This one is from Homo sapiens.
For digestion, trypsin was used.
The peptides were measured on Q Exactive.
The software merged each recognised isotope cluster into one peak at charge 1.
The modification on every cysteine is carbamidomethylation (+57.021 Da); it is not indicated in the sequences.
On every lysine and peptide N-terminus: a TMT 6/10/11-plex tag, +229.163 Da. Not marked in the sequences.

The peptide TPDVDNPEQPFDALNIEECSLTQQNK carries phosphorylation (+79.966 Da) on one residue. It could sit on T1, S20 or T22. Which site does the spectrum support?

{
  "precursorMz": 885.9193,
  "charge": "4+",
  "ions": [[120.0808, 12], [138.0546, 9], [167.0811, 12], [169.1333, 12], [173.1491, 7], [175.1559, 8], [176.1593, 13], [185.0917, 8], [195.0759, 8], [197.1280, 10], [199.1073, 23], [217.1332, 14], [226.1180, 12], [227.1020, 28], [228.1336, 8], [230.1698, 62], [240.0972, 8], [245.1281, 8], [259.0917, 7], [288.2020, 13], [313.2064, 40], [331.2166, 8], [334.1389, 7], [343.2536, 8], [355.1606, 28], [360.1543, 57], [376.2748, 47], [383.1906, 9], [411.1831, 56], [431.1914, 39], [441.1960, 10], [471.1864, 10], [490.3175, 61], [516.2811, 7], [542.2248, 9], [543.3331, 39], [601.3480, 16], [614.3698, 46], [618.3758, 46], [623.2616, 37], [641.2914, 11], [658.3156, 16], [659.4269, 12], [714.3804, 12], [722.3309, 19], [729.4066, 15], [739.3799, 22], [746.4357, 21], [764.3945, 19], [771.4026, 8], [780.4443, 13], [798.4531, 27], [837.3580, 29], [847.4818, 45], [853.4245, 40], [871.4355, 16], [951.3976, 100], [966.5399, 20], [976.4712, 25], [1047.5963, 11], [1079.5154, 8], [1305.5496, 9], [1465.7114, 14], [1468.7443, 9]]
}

The site of modification is T1; the peptide is T(+79.97)PDVDNPEQPFDALNIEECSLTQQNK. b1 at 411.1831, b3 at 623.2616 and b6 at 951.3976 will fit T1 but will not fit S20. What is seen for b1 at 411.1831, y5 at 847.4818 and b6 at 951.3976 fits T1 and does not fit T22.

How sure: high, 99%
Peak labels:
376.2748 → y1
490.3175 → y2
618.3758 → y3
746.4357 → y4
847.4818 → y5
1047.5963 → y7
1465.7114 → y10
411.1831 → b1
623.2616 → b3
722.3309 → b4
837.3580 → b5
951.3976 → b6
1305.5496 → b9
601.3480 → y3-NH3
729.4066 → y4-NH3
739.3799 → b5-H3PO4
853.4245 → b6-H3PO4
1079.5154 → b8-H3PO4
383.1906 → a1
199.1073 → internal PE-CO
217.1332 → internal PF-CO
226.1180 → internal QP
227.1020 → internal PE
228.1336 → internal LN
245.1281 → internal PF
259.0917 → internal EE
334.1389 → internal FDA
355.1606 → internal PEQ
360.1543 → internal PFD
431.1914 → internal PFDA
658.3156 → internal PFDALN
120.0808 → F immonium
230.1698 → cleaved tag